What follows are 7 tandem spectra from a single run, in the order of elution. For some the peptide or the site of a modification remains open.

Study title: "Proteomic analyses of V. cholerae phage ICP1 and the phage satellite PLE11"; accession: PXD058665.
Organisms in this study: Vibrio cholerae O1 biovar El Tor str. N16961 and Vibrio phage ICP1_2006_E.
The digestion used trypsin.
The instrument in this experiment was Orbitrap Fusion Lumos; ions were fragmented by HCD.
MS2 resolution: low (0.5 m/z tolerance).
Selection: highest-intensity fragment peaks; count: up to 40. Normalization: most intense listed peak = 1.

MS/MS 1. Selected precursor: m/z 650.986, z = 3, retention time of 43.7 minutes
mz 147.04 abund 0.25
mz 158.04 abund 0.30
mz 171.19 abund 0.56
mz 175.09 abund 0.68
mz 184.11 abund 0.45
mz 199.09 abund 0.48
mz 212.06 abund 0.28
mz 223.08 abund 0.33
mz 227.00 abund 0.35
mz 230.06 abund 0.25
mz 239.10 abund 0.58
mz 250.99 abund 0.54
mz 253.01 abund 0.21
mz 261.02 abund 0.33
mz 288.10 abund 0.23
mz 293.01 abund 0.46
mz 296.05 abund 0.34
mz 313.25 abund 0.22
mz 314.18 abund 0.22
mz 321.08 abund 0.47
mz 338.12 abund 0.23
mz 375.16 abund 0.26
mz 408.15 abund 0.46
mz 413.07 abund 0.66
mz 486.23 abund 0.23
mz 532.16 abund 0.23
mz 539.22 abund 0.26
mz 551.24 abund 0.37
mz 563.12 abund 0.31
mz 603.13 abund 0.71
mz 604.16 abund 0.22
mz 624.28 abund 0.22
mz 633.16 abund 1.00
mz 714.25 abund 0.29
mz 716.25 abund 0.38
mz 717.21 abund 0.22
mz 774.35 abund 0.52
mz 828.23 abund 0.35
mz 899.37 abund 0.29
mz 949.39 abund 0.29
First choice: M(+15.99)RDLALQSANGTNSASE(+14.02)R, very low, 35%
Interpreted peaks: b5 603.13 | y1 175.09 | b15^2 774.35 | b6 716.25 | y5 563.12 | y1-NH3 158.04 | y9 949.39 | b4 532.16 | b5+i 604.16 | b6+i 717.21

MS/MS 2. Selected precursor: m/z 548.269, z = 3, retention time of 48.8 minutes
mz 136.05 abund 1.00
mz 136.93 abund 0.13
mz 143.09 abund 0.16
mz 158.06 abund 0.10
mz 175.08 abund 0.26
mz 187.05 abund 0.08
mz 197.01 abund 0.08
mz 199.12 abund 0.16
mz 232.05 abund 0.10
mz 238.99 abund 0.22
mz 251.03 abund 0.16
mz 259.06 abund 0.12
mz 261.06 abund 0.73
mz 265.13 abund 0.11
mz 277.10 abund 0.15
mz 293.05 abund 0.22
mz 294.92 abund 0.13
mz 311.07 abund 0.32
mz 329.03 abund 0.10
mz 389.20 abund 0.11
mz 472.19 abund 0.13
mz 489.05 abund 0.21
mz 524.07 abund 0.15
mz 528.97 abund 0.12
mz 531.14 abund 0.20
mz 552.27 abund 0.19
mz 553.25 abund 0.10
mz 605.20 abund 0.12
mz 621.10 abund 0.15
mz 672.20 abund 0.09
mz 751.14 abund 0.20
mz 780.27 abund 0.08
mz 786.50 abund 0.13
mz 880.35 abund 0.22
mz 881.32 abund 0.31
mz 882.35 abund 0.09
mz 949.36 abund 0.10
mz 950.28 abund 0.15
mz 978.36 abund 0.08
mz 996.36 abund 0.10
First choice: no confident match

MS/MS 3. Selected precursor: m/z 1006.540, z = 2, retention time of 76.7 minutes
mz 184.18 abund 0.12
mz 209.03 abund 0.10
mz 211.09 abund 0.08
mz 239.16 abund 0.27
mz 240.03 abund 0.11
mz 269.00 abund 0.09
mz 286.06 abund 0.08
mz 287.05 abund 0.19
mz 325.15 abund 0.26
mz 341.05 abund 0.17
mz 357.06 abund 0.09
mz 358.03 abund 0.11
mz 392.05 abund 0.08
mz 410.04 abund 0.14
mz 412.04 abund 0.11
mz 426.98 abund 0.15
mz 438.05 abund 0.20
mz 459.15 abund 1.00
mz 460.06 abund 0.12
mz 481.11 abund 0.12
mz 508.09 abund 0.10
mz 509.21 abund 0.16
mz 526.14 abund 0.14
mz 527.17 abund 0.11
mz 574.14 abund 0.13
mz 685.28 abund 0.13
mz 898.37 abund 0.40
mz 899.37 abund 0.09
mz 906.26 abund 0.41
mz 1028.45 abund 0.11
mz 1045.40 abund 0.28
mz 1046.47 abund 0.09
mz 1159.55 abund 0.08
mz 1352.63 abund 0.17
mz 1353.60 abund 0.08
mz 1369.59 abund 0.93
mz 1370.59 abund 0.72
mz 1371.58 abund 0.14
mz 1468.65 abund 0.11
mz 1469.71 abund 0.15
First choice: GN(+0.98)NASVVPINFPVKDGINR, medium, 70%; or GNN(+0.98)ASVVPINFPVKDGINR, very low, 25%
These differ only in where the modification sits.
Interpreted peaks (top candidate): y4 459.15 | y12 1369.59 | y12+i 1370.59 | y8 898.37 | y9 1045.40 | b3 287.05 | b4-NH3 341.05 | y12-NH3 1352.63 | b5-H2O 426.98 | b6-H2O 526.14 | y5 574.14 | y6-NH3 or y12^2 685.28 | y4+i 460.06 | b4 358.03 | y13 1468.65 | y9-NH3 1028.45 | y9+i 1046.47 | y8+i 899.37 | b3-H2O 269.00 | y10 1159.55 | y12-NH3+i 1353.60

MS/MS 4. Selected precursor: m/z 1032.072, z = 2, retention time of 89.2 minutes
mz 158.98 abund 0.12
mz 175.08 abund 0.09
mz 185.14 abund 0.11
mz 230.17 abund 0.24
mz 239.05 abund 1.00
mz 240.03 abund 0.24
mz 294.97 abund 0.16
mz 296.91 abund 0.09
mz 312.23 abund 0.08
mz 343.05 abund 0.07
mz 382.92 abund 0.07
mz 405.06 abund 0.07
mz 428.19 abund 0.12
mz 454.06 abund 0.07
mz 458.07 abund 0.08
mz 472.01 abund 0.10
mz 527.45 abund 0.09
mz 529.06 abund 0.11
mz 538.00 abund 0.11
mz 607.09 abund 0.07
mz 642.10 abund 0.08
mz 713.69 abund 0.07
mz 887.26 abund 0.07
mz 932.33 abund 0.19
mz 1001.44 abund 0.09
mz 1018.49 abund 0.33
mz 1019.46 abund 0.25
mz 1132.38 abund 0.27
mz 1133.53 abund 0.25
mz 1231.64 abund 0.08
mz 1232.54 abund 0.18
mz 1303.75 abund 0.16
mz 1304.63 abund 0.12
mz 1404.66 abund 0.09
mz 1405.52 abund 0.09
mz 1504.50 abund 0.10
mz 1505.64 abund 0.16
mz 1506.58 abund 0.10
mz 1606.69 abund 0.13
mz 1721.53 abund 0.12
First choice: TGAINTTTAVN(+0.98)PFSVLATKR, medium, 70%
Interpreted peaks: y9 1018.49 | y9+i 1019.46 | b3 230.17 | y11 1232.54 | y14 1505.64 | y12 1303.75 | y15 1606.69 | y12+i 1304.63 | b2 158.98 | y14+i 1506.58 | y13+i 1405.52 | y9-NH3 1001.44 | y13 1404.66 | y1 175.08 | y4-NH3 458.07 | b7-NH3 642.10 | b4 343.05

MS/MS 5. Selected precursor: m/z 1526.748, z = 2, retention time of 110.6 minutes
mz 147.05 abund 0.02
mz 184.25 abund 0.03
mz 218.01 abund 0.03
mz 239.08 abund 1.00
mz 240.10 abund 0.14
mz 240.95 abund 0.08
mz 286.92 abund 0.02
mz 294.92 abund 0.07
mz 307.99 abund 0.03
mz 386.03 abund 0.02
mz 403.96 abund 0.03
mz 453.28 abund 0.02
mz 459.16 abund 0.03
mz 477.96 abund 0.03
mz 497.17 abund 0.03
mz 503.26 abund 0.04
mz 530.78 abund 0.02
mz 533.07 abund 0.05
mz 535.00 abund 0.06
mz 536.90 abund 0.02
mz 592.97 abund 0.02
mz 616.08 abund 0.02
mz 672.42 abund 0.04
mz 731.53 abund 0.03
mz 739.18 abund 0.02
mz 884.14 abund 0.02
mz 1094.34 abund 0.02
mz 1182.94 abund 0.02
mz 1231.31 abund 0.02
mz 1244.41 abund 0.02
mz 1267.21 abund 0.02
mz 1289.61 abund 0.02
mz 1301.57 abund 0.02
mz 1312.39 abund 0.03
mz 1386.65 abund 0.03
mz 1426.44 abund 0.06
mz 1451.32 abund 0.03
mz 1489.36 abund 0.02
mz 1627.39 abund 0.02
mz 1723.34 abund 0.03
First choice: no peptide assigned

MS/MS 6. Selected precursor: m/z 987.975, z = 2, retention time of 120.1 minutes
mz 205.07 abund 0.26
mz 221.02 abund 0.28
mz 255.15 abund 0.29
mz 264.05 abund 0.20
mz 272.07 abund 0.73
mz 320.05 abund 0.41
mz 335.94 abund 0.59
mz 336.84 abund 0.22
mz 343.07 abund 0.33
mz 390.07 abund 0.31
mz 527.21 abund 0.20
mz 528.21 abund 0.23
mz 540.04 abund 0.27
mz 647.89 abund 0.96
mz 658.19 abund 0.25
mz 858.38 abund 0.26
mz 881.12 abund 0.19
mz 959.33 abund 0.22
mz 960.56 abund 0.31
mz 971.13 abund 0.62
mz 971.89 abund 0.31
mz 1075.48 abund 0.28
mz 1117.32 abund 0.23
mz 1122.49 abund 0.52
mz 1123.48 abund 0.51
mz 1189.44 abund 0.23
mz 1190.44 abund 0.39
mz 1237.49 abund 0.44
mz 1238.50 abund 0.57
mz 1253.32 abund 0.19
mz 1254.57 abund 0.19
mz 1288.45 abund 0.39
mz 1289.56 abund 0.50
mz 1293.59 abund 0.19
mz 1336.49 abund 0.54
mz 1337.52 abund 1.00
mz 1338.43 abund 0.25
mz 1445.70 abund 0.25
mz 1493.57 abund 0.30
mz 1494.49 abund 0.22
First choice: M(+31.99)GDFGVVDYTSLMALAPR, fairly high, 85%
PTMs: dioxidation on M1
Interpreted peaks: y2 272.07 | b3 335.94 | y12 1336.49 | y10 1122.49 | y11 1237.49 | y3 343.07 | b2 221.02 | b5 540.04 | y8 858.38 | y6 658.19 | b10 1117.32 | y9 959.33 | y5 527.21

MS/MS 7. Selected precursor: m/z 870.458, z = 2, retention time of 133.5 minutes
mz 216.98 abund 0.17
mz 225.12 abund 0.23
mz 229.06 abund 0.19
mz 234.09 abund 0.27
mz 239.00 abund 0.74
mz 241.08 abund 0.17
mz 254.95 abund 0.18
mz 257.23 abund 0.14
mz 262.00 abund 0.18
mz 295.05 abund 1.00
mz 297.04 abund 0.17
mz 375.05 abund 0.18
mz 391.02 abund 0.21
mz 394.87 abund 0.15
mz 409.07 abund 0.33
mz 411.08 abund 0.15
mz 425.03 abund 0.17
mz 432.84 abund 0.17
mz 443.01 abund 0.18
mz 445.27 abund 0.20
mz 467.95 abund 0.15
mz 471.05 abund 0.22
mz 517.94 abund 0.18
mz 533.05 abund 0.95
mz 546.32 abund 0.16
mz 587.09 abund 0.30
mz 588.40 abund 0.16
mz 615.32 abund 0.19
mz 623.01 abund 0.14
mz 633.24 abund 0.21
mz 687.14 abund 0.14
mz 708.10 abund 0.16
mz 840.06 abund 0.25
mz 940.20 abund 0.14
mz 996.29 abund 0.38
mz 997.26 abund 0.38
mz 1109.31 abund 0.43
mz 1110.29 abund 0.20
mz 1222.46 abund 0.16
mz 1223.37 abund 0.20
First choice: NFLE(+14.02)LLGVFSESNTR, low, 40%
Interpreted peaks: y10 1109.31 | y9 996.29 | a2 234.09 | y7 840.06 | y10+i 1110.29 | b3 375.05 | b4 517.94 | b2 262.00 | y10-H2O^2 546.32 | y11 1222.46